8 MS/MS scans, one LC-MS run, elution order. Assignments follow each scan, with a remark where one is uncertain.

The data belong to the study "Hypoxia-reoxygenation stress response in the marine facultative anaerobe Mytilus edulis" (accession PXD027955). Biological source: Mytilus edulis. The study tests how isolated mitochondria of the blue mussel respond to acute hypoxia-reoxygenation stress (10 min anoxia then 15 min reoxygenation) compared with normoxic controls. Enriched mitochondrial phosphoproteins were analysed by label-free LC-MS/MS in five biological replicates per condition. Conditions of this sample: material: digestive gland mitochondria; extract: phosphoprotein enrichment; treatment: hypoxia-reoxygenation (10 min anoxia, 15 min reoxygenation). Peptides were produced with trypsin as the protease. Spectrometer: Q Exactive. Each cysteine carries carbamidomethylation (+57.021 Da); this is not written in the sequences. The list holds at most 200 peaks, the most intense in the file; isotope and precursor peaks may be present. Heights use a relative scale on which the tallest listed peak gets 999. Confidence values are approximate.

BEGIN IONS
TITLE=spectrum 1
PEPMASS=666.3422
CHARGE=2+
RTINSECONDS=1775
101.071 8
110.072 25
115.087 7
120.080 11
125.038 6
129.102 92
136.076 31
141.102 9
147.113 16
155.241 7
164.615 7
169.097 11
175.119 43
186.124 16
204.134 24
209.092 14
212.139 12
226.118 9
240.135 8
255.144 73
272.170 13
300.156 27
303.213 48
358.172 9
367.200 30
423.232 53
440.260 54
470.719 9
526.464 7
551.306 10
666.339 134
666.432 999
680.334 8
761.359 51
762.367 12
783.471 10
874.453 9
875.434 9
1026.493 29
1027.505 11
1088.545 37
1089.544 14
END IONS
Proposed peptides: {"NKDVLPMDDKR as its M+1 isotope": "near certain"}
Peak identities: 175.12 y1, 303.21 y2, 761.36 y6, 874.45 y7, 1088.55 y9, 358.17 b3, 226.12 b2-17, 762.37 y6 M+1, 1089.54 y9 M+1

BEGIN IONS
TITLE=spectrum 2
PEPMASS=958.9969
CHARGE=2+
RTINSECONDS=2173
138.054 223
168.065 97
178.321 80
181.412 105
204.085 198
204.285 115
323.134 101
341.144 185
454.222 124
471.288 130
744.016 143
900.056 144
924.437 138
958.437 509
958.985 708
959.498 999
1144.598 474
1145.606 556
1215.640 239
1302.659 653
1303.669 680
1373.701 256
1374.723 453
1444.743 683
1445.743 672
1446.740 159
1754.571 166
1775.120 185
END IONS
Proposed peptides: {"EAASIAASAGGTNSTRPQVK as its M+1 isotope": "very likely"}
Peak identities: 471.29 y4, 1144.60 y11, 1215.64 y12, 1302.66 y13, 1373.70 y14, 1444.74 y15, 341.14 b4-18, 454.22 b5-18, 1145.61 y11 M+1, 1303.67 y13 M+1, 1445.74 y15 M+1, 1446.74 y15 M+2

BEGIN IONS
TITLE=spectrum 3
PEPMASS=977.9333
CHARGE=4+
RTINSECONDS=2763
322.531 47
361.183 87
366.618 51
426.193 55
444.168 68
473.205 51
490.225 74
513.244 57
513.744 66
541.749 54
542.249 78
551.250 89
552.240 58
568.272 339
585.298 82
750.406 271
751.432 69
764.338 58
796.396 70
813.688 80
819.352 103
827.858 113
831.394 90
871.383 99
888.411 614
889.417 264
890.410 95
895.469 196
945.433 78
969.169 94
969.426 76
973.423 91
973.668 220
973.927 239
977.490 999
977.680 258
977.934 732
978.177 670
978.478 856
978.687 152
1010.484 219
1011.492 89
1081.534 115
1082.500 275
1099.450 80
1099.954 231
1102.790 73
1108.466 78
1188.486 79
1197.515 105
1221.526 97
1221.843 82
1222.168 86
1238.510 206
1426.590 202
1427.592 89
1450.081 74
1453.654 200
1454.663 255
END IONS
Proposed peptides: {"KLDNNPNVDAQEDQKDNNAEEVNDDGHGNQVEDAR as its M+2 isotope": "very likely"}
Peak identities: 361.18 y3, 490.23 y4, 831.39 y7, 888.41 y8, 513.24 y9^2, 1082.50 y10, 541.75 y10^2, 1197.52 y11, 1426.59 y13, 827.86 y15^2, 552.24 y15^3, 1099.45 y20^2, 585.30 b5, 796.40 b7, 895.47 b8, 1010.48 b9, 1081.53 b10, 1453.65 b13, 473.21 y4-17, 871.38 y8-17, 819.35 y15-17^2, 568.27 b5-17, 444.17 int(DAQE), 513.74 y9^2 M+1, 542.25 y10^2 M+1, 889.42 y8 M+1, 1011.49 b9 M+1, 1099.95 y20^2 M+1, 1427.59 y13 M+1, 1454.66 b13 M+1

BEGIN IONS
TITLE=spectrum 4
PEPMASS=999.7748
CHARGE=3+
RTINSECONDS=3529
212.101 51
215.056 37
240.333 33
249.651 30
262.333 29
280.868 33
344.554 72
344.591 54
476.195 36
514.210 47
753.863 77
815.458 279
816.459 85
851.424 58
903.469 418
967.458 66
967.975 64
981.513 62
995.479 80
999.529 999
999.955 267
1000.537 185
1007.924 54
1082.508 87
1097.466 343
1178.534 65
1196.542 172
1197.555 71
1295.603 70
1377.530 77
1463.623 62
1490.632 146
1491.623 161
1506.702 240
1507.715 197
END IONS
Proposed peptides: {"SQNYDHENSSTNLPNVNSGSSSSLTSNR as its M+1 isotope": "likely"}
Peak identities: 851.42 y8, 995.48 y10, 1082.51 y11, 1196.54 y12, 1295.60 y13, 1506.70 y15, 753.86 y15^2, 1377.53 b12, 1490.63 b13, 1178.53 y12-18, 1197.56 y12 M+1, 1491.62 b13 M+1, 1507.72 y15 M+1

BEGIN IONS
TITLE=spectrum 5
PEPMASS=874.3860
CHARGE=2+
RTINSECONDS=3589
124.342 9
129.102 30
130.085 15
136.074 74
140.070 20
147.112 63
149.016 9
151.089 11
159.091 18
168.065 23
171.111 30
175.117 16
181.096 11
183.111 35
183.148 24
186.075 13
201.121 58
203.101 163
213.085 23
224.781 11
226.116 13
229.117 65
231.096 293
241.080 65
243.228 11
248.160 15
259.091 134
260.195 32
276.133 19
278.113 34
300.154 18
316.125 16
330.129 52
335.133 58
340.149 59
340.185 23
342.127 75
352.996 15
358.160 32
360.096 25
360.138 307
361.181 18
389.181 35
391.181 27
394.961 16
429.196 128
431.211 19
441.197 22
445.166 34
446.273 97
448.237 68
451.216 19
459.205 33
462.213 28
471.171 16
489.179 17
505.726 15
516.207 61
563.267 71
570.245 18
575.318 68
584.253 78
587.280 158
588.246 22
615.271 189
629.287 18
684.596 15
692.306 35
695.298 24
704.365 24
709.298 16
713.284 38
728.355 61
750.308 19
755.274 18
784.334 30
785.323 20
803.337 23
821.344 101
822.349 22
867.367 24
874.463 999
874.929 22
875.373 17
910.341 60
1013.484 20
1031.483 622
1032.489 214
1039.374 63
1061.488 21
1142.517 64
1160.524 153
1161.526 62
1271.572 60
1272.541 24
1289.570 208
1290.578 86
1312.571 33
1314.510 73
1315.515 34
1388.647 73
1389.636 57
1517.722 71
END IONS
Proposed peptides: unknown

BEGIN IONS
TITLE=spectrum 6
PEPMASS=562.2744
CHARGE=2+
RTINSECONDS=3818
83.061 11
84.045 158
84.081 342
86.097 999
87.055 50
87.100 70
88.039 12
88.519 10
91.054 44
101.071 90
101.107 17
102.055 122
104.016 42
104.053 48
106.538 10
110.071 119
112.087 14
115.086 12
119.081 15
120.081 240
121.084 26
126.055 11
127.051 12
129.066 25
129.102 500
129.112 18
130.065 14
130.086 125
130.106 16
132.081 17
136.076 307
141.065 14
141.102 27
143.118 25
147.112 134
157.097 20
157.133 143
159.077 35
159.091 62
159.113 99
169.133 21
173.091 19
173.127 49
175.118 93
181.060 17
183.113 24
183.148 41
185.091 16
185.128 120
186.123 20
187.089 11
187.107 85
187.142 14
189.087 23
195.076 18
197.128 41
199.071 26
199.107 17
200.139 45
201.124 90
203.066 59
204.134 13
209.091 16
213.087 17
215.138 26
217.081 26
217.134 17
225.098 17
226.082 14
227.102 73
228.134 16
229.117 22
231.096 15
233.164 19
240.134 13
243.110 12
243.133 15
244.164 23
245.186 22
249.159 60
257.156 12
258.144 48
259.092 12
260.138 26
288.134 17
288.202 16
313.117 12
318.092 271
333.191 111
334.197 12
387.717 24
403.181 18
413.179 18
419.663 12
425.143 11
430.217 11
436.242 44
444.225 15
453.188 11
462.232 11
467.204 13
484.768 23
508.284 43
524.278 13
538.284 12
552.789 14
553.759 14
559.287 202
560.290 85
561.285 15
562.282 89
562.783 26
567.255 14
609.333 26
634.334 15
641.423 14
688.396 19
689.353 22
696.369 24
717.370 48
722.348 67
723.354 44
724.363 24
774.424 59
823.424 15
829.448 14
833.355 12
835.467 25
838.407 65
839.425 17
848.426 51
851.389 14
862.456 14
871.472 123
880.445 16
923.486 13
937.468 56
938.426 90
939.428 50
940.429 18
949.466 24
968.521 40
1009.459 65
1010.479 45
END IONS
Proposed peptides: {"IASEYPEWK as its M+1 isotope": "very likely"}
Peak identities: 147.11 y1, 333.19 y2, 462.23 y3, 559.29 y4, 722.35 y5, 851.39 y6, 938.43 y7, 1009.46 y8, 185.13 b2, 129.10 y1-18, 130.09 y1-17, 444.23 y3-18, 157.13 a2, 244.16 a3, 413.18 int(PEW), 84.05 imm(E-18), 84.08 imm(K-17), 86.10 imm(L/I), 101.11 imm(K), 102.06 imm(E), 136.08 imm(Y), 159.09 imm(W), 87.10 imm(L/I) M+1, 334.20 y2 M+1, 560.29 y4 M+1, 723.35 y5 M+1, 724.36 y5 M+2, 939.43 y7 M+1, 940.43 y7 M+2

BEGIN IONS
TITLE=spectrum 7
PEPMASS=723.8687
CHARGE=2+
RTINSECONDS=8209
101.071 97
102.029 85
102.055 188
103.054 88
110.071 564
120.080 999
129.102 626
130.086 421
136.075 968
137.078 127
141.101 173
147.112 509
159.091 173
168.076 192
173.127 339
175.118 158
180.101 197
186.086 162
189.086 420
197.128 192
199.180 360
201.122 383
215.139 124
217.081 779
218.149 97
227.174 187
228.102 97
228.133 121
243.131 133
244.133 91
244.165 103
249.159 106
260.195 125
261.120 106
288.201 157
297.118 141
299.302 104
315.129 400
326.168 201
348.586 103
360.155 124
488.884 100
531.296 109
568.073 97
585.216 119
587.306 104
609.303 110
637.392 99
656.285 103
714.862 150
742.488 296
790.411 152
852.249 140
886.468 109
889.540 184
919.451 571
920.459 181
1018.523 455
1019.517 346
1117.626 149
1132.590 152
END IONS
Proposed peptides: {"QGEIVEMLEELR as its M+1 isotope": "near certain"}
Peak identities: 175.12 y1, 288.20 y2, 790.41 y6, 919.45 y7, 1018.52 y8, 186.09 b2, 315.13 b3, 168.08 b2-18, 297.12 b3-18, 101.07 a1, 714.86 parent-17^2, 102.06 imm(E), 920.46 y7 M+1, 1019.52 y8 M+1

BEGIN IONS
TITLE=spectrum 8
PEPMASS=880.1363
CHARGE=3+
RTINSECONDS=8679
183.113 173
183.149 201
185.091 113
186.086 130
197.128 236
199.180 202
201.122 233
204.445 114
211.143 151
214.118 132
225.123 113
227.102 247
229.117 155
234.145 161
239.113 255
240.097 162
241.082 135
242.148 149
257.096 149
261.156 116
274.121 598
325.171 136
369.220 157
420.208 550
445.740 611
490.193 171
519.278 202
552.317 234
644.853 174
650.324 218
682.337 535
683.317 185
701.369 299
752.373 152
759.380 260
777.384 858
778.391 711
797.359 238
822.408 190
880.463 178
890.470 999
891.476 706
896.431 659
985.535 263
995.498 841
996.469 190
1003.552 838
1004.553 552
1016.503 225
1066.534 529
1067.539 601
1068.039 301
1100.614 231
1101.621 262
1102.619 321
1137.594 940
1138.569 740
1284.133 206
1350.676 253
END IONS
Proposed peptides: {"HTPELAQLIVNAGGVAAVVDYVGESK as its M+1 isotope": "near certain"}
Peak identities: 234.15 y2, 420.21 y4, 519.28 y5, 682.34 y6, 797.36 y7, 896.43 y8, 995.50 y9, 1066.53 y10, 1350.68 y14, 239.11 b2, 325.17 b6^2, 777.38 b7, 890.47 b8, 445.74 b8^2, 1003.55 b9, 1102.62 b10, 701.37 b14^2, 759.38 b7-18, 985.54 b9-18, 186.09 int(NA), 214.12 int(VN), 227.10 int(PE), 242.15 int(QL), 778.39 b7 M+1, 891.48 b8 M+1, 1004.55 b9 M+1, 1067.54 y10 M+1